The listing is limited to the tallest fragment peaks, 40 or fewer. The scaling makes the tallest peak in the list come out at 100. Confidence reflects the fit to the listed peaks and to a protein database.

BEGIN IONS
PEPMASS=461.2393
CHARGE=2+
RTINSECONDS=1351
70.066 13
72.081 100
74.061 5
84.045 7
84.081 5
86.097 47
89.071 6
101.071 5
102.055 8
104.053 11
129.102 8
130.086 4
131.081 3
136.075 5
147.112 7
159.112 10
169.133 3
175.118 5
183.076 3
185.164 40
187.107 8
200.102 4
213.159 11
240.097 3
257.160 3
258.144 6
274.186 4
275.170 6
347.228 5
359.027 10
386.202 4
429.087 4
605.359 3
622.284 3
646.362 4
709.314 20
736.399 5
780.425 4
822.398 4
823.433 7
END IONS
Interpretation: VLSSMEQK
Certainty: 99%
Could also be: nothing close
Chemical formula: C38H68N10O14S | Calculated mass: 920.4637 Da | Explained intensity: 72% | Source protein: 14-3-3 domain-containing protein (ywhaz, A0A671TNW1) | Species: Sparus aurata | Precursor neutral mass: 920.464 Da | Order taken from the database: S4-E6
Matched peaks: 72.08 is imm(V), 86.10 is imm(L/I), 185.16 is a2, 709.31 is y6, 104.05 is imm(M), 213.16 is b2, 129.10 is y1-H2O, 102.06 is imm(E), 84.05 is imm(E-H2O), 147.11 is y1, 258.14 is y2-NH3, 275.17 is y2, 101.07 is imm(Q), 84.08 is imm(K-NH3), 822.40 is y7, 130.09 is y1-NH3, 386.20 is y3-H2O, 257.16 is y2-H2O, 622.28 is y5

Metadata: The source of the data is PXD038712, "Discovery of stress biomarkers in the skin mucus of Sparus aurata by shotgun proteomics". Sampled organism(s): Sparus aurata. Conditions of this sample: material: skin mucus; treatment: hypoxia. The digestion used trypsin. MS/MS acquired on Q Exactive.